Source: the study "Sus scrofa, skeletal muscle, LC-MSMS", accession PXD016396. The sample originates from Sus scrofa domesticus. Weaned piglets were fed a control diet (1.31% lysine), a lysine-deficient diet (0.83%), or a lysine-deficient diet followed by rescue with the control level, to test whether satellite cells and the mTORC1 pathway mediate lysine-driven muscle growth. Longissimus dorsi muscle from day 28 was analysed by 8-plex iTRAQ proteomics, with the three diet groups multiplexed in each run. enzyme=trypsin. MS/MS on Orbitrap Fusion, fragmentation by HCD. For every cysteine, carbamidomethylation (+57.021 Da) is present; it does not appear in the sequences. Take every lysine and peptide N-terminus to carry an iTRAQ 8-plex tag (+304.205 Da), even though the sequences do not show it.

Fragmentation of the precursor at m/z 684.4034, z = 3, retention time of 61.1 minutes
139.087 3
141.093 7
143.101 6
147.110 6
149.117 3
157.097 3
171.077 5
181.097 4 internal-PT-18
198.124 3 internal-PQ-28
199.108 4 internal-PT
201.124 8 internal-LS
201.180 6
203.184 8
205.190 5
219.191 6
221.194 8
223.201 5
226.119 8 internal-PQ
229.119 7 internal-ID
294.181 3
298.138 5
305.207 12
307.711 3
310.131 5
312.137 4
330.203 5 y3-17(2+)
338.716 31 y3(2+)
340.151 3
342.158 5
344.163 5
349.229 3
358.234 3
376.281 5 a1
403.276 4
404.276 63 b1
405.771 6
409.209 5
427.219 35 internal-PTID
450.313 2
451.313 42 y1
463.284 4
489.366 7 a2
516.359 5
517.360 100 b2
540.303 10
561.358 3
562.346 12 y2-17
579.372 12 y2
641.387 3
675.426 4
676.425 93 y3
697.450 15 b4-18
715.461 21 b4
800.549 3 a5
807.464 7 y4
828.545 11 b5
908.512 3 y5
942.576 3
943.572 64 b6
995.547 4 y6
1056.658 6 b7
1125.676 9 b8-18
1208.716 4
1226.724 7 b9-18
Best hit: VLPTIDLSTMPQK (very high)
Molecular formula: C78[13C]14H159N21[15N]2O26S; Error: -3.6 ppm; Intensity explained: 77%; Bonds covered: 11 of 12; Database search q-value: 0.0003; Observed mass: 2050.188 Da